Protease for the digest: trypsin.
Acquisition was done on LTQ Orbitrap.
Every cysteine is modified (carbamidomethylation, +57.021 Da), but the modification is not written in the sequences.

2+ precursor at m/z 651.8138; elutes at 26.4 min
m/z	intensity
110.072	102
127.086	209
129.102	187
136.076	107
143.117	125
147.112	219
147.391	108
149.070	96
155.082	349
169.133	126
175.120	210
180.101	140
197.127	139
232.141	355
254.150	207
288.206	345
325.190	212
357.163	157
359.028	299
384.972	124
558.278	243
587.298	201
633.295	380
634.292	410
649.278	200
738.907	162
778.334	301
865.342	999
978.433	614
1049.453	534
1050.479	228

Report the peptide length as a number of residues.
Its length is 13 residues.

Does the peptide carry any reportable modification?
No, none to report.

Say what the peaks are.
y8 at 865.342, y9 at 978.433, y10 at 1049.453, y2 at 232.141, b2 at 155.082, b4 at 325.190, y1 at 175.120, a2 at 127.086, b3 at 254.150, y6 at 649.278, internal-PV at 197.127, internal-PV-28 at 169.133

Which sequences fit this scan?
GPVAISECAADGR, probability 0.99

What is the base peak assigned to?
The peak at m/z 865.342 belongs to y8, i.e. the last 8 residues (SECAADGR), charge 1+.

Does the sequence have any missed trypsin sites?
Zero.

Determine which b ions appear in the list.
b2, b3 and b4.

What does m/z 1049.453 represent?
Assignment for m/z 1049.453: y10, i.e. the last 10 residues (AISECAADGR), charge 1+.